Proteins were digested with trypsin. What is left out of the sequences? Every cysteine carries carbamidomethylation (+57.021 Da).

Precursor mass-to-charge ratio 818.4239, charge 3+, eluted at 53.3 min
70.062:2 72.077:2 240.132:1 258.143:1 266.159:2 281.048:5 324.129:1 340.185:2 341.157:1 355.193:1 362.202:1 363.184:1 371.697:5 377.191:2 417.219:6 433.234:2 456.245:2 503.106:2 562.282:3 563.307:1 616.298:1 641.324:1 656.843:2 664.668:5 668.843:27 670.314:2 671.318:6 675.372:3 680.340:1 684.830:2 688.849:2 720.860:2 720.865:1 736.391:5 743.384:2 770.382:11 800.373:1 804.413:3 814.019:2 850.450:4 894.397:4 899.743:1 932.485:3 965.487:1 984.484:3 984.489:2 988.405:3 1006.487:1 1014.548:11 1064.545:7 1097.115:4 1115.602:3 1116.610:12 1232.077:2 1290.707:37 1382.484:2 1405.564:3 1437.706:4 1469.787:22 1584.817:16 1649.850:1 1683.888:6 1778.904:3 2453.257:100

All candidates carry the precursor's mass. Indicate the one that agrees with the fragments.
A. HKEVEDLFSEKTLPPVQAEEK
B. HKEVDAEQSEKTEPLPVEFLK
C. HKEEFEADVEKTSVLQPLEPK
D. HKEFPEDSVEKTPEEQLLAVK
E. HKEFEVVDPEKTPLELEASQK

The answer is E.

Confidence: secure, 99%
Ions assigned: y3+ at 362.202; y4+ at 433.234; y5+ at 562.282; y6+ at 675.372; y7+ at 804.413; y9+ at 1014.548; y10+ at 1115.602; y13+ at 1469.787; y14+ at 1584.817; y15+ at 1683.888; b2+ at 266.159; b5+ at 671.318; b6+ at 770.382; b8+ at 984.484; b14+ at 1649.850; b15+ at 1778.904; y2-NH3+ at 258.143; b3-H2O+ at 377.191; p+ at 2453.257; int(PLE) at 340.185; int(PEKT) at 456.245